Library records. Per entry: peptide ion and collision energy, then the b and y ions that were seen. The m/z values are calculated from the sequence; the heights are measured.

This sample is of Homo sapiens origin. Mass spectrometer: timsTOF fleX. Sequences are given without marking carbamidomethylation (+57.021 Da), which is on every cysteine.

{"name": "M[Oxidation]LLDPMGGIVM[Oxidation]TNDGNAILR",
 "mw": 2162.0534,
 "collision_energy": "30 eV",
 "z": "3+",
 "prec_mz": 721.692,
 "masses": [374.21,487.26,560.77,643.39,695.36,831.37,872.46,944.46,951.97,973.51,1043.53,1219.61],
 "heights": [35,100,45,41,65,35,59,32,30,58,37,19],
 "label": ["b3","y9++","y10++","y6","y13++","b8","y8","b9","y18++","y9","b10","y11"]}

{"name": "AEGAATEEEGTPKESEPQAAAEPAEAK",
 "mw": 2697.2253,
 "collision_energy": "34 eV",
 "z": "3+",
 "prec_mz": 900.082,
 "masses": [258.11,400.18,515.28,541.78,606.30,644.33,715.36,759.32,786.40,808.85,826.91,857.44,877.43,888.36,905.94,921.41,945.38,970.47,985.49,1034.99,1046.43,1082.55,1092.48,1150.03,1185.55,1241.05,1249.58,1616.69],
 "heights": [80,55,67,100,55,19,67,63,38,76,92,68,39,53,78,36,19,92,44,54,95,47,64,54,70,61,36,19],
 "label": ["b3","b5","y5","y11++","y12++","y6","y7","b8","y8","b16++","y16++","y9","y17++","b9","y18++","b18++","b10","y19++","y10","y20++","b11","y11","b22++","y22++","y23++","b25++","y25++","b16"]}

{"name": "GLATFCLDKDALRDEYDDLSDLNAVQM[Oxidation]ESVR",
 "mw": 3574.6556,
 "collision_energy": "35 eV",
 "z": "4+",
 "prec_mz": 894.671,
 "masses": [361.22,383.18,432.72,490.26,490.27,525.26,581.80,637.30,765.36,853.41,864.42,934.95,935.46,992.46,1049.50,1106.52,1207.54,1321.11,1407.15],
 "heights": [100,86,60,7,18,53,58,56,80,37,35,70,27,42,29,40,38,40,46],
 "label": ["y3","y6++","y7++","y4","b5","y9++","y10++","y5","y6","b15++","y7","b16++","y8","b17++","y9","b19++","b21++","b23++","y24++"]}

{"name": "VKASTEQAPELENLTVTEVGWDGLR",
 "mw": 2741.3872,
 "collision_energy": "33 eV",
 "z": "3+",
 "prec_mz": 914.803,
 "masses": [516.76,616.82,646.33,699.35,703.35,755.89,802.42,806.41,815.43,855.95,906.47,931.46,970.99,1032.51,1041.52,1049.04,1064.04,1228.10],
 "heights": [52,63,27,61,53,55,48,22,31,59,100,31,52,60,9,25,44,45],
 "label": ["y9++","y11++","y5","b13++","y6","b14++","y7","b15++","b8","b16++","b17++","y8","b18++","y9","b10","b20++","y19++","b23++"]}

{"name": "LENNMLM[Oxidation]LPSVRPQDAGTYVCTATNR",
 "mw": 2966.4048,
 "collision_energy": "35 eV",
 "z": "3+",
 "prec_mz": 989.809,
 "masses": [471.22,602.26,715.34,722.33,777.35,855.40,862.38,975.46,992.48,996.98,1053.52,1127.04,1142.53,1183.58,1254.09,1258.62],
 "heights": [64,45,52,39,60,38,32,16,46,100,26,11,8,19,39,22],
 "label": ["b4","b5","b6","y6","y14++","y15++","b7","b8","b18++","y18++","y19++","y20++","y10","y21++","b22++","b11"]}